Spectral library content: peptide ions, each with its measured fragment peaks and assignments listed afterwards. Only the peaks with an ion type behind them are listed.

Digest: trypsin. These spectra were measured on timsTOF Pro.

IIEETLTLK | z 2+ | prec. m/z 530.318
342.1293 35 EET-H2O internal
360.1397 16 EET internal
429.2696 10 TLTL internal
474.3264 25 y4
485.2581 10 b4
575.3726 25 y5
704.4140 30 y6
815.4480 14 y7-H2O
833.4595 100 y7
946.5529 72 y8
Estimated probability: 99%

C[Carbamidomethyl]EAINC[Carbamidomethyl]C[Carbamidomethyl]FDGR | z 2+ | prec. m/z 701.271
262.0883 11 a2
290.0812 29 b2
361.1170 38 b3
446.2027 3 a4
464.6736 4 y7++
474.1993 9 b4
494.2336 13 y4
654.2645 21 y5
692.7548 4 parent-NH3++
814.2972 44 y6
911.3041 5 y7-NH3
928.3370 100 y7
1041.4189 50 y8
1112.4569 75 y9
1241.4968 12 y10
Estimated probability: 99%

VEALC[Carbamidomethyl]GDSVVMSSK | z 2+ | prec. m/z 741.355
229.1193 12 b2
234.1458 3 y2
300.1551 19 b3
385.2474 3 a4
413.2398 5 b4
452.2133 14 y4
474.1978 3 EALC[Carbamidomethyl] internal
551.2853 18 y5
650.3512 10 y6
737.3869 21 y7
852.4131 16 y8
891.4232 4 y9-H2O
909.4332 42 y9
1069.4642 100 y10
1182.5519 19 y11
1253.5798 26 y12
Estimated probability: 99%

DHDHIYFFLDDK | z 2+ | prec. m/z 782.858
253.0978 5 b2
368.1160 7 b3
503.2333 3 HDHI internal
505.1774 25 b4
590.2659 16 a5
618.2648 10 b5
637.3192 16 y5
773.8542 9 parent-H2O++
928.3962 18 b7
947.4503 15 y7
1060.5393 6 y8
1075.4482 8 b8
1449.6871 13 y11
1564.7074 100 parent
Estimated probability: 98%

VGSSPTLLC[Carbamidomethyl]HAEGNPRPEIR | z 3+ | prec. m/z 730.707
534.2812 3 y9++
624.3394 3 b7-H2O
638.3326 14 y11++
724.6973 3 parent-H2O+++
767.4456 3 y6
774.8882 18 y13++
830.3922 3 b16-NH3++
831.4283 8 y14++
921.9698 5 y16-NH3++
1138.6029 9 y10
1531.7377 9 y13-NH3
1762.8951 28 y15
1859.9514 100 y16
1928.9919 9 y17-H2O
1947.0089 26 y17
2017.0082 12 y18-NH3
2034.0182 18 y18
2091.0344 38 y19
2190.1018 96 parent
Estimated probability: 99%